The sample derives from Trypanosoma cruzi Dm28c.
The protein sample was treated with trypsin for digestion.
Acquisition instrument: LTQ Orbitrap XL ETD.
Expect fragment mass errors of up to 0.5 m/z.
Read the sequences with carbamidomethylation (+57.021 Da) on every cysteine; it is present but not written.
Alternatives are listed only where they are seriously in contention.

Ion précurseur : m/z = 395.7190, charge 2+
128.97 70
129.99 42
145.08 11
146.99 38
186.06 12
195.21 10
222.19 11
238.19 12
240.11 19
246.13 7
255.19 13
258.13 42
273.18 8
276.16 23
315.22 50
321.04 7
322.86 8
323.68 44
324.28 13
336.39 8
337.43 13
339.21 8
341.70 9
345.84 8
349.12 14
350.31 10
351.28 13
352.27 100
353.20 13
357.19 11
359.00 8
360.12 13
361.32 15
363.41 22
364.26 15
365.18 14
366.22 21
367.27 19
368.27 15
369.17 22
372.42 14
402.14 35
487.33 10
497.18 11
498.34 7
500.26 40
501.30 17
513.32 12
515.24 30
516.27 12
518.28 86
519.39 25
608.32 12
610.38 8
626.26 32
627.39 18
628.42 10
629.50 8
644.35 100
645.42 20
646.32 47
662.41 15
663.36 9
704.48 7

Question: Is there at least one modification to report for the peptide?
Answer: No reportable modification.

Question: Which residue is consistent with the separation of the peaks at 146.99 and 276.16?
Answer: The gap equals 129.17 and corresponds to glutamate (E), which has a residue mass of 129.04.

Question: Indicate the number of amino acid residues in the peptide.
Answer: Residues: 7.

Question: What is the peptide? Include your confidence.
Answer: SGKELEK
Conf.: 98%
Not ruled out: none found

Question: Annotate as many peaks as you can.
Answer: {"y(1)": 146.99, "y(2)": 276.16, "y(4)": 518.28, "y(5)": 646.32, "y(5)^2+": 323.68, "y(6)^2+": 352.27, "b(2)": 145.08, "b(3)": 273.18, "b(4)": 402.14, "b(5)": 515.24, "b(6)": 644.35, "b(6)^2+": 322.86, "y(1)-18": 128.97, "b(3)-18": 255.19, "b(6)-18": 626.26, "b(5)^2+ or y(2)-18": 258.13, "b(5) iso1": 516.27, "y(4) iso1": 519.39, "b(6) iso1": 645.42}

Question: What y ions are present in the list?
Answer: y1, y2, y4, y5 and y6.

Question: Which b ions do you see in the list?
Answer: b2, b3, b4, b5 and b6.

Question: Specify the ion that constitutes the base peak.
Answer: mz=352.27; ion=y(6)^2+; description=the last 6 residues (GKELEK), charge 2+